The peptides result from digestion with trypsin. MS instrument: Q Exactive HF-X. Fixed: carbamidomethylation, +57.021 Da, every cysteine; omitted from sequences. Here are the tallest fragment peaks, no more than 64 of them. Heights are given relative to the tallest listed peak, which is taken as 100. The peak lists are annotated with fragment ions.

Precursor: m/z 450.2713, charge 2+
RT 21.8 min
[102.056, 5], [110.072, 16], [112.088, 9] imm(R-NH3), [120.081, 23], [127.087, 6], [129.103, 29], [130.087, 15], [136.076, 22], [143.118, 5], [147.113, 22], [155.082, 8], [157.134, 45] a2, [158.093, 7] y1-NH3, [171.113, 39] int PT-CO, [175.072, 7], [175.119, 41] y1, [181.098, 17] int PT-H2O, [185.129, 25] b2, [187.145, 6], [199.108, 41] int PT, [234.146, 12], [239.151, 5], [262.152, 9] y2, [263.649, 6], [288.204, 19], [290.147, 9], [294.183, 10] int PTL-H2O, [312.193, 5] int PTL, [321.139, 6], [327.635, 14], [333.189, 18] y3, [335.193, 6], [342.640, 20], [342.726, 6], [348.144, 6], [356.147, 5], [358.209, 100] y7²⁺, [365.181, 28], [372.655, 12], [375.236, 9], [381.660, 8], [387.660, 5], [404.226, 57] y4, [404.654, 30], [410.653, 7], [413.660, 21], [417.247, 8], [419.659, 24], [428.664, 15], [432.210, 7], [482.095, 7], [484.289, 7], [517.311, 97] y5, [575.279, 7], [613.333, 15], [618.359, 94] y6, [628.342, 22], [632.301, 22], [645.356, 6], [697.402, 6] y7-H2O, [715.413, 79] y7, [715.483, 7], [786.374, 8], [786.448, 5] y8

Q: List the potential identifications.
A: LAPTLAASR, near certain

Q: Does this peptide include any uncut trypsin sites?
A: None.

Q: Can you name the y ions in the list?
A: y1, y2, y3, y4, y5, y6, y7 and y8.

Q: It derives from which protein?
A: Complement C4-A (C4A, P0C0L4, Homo sapiens), residues 1018 to 1026 (not unique: other genes encoding it, 1).

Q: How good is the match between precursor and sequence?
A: The calculated value is m/z 450.2691, and the resulting error is +4.9 ppm.